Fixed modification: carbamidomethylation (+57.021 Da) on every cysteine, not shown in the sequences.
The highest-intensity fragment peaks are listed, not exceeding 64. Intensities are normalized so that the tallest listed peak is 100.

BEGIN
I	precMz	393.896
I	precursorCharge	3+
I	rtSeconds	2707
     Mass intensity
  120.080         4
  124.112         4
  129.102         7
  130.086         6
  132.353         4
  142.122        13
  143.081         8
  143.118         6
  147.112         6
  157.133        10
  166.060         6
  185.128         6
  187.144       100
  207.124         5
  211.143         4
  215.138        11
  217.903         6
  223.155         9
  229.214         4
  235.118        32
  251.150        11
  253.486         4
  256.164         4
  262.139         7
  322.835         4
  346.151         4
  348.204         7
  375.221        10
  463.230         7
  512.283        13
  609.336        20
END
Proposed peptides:
1. TIAALTPHLDK (very high, 99%)
Modifications: none
Molecular formula: C53H90N14O16
Bonds covered: 6 of 10
Protein match: 6-phosphogluconate dehydrogenase, decarboxylating (gnd, B4ESZ4)
Position in protein: 83-93
Residues whose order the peaks leave open: T1-I2, A3-T6
Ion assignments: y1-H2O+ = 129.102, y1-NH3+ = 130.086, internal-AA = 143.081, y1+ = 147.112, internal-IA-CO = 157.133, internal-IA = 185.128, a2+ = 187.144, internal-PH-CO = 207.124, b2+ = 215.138, internal-HL-CO = 223.155, internal-PH = 235.118, internal-HL = 251.150, internal-IAA = 256.164, y2+ = 262.139, internal-PHL = 348.204, y3+ = 375.221, internal-PHLD = 463.230, y4+ = 512.283, y5+ = 609.336

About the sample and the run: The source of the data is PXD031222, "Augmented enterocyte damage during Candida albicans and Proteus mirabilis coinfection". The study's record names Candida albicans and Proteus mirabilis HI4320. Recorded for this sample: strain: HI4320; medium: KBM cell culture medium; treatment: none (unconditioned medium); time: 5 h. Peptides were generated by digestion with trypsin. The measurements were made on Q Exactive HF.